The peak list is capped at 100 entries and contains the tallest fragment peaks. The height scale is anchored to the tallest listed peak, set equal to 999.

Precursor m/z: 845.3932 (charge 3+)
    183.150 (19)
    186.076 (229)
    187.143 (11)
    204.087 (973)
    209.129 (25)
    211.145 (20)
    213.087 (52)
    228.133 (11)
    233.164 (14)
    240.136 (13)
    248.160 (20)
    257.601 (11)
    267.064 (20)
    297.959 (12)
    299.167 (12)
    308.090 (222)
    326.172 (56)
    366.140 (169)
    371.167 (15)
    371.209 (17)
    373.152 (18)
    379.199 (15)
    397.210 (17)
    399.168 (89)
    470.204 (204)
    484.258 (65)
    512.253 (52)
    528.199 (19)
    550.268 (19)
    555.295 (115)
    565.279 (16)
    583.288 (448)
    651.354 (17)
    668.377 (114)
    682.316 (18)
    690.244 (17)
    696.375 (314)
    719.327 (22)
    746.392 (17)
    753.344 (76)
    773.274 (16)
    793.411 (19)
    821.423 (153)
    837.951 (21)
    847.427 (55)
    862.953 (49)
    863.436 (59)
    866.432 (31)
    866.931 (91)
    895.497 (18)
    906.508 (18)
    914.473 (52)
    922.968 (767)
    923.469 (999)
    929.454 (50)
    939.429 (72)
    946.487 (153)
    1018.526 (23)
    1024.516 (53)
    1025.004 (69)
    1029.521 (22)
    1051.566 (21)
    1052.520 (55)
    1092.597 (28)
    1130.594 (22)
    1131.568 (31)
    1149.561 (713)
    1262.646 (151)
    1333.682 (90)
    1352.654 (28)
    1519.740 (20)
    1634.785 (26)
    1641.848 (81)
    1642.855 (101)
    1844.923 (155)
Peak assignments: 248.160 y2; 379.199 y3; 550.268 y5; 946.487 y8; 1130.594 y10; 211.145 b2; 326.172 b3; 512.253 b4; 583.288 b5; 696.375 b6; 793.411 b7; 906.508 b8; 1092.597 b9; 719.327 y6-NH3; 929.454 y8-NH3; 565.279 b5-H2O; 183.150 a2; 484.258 a4; 555.295 a5; 668.377 a6; 186.076 oxonium HexNAc-H2O; 204.087 oxonium HexNAc; 366.140 oxonium HexHexNAc; 528.199 oxonium Hex2HexNAc; 821.423 Y0++; 922.968 Y1++; 1024.516 Y2++; 1641.848 Y0; 1844.923 Y1; 213.087 internal PD; 371.209 internal WAL; 373.152 internal DWA; 399.168 internal PDW; 470.204 internal PDWA; 923.469 Y1++ 13C; 1642.855 Y0 13C
Proposed peptides:
#1 IPDWALPLWGN[+892.3172]MTK, 0.90
Modifications: an N-glycan of composition HexNAc2Hex3 on N11 | Precursor mass error: +0.8 ppm | Matched intensity: 72% | Bond coverage: 10 of 13 | Residues the ladder does not order: I1-P2, G10-N11, T13-K14

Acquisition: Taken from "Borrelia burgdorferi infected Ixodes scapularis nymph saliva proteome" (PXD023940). Sample details: organism: Ixodes scapularis; material: saliva. The protein sample was treated with trypsin for digestion. The mass spectrometer was Q Exactive.